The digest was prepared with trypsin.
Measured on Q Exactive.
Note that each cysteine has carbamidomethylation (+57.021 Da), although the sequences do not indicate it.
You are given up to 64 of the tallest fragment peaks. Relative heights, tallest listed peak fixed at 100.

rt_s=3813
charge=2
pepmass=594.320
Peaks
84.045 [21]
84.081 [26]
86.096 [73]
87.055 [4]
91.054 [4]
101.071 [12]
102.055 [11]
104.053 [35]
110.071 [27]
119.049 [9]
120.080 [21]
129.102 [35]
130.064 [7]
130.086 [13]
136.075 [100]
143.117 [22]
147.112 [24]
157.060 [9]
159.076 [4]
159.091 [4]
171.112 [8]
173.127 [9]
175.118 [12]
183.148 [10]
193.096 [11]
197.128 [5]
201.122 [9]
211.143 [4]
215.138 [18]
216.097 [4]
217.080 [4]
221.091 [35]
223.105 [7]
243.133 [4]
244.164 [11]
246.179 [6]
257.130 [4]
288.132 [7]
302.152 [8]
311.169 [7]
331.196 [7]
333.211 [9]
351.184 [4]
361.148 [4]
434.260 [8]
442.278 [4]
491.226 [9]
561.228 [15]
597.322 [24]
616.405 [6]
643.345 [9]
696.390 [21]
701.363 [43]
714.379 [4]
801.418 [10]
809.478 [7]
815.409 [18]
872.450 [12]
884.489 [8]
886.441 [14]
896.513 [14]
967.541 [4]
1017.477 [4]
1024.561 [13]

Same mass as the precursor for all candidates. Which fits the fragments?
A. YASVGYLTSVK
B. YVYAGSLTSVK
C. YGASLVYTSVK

C, i.e. YGASLVYTSVK. Matched b and y ions by option: 5 for A, 5 for B and 11 for C.

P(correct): 99%
Assigned peaks:
136.08 → imm(Y)
86.10 → imm(L/I)
221.09 → b2+
129.10 → y1-H2O+
84.08 → imm(K-NH3)
147.11 → y1+
597.32 → y5+
696.39 → y6+
896.51 → y8+
130.09 → y1-NH3+
1024.56 → y10+
193.10 → a2+
333.21 → y3+
434.26 → y4+
809.48 → y7+
246.18 → y2+
216.10 → internal-GAS
967.54 → y9+
361.15 → b4-H2O+
Likely interfering peptide: GIMANPICSPK, charge 2, m/z 594.30; its peaks: b2+ 171.11, y2+ 244.16, b3+ 302.15, y3+ 331.20, y4+ 491.23, y6+ 701.36, y7+ 815.41, y8+ 886.44, y9+ 1017.48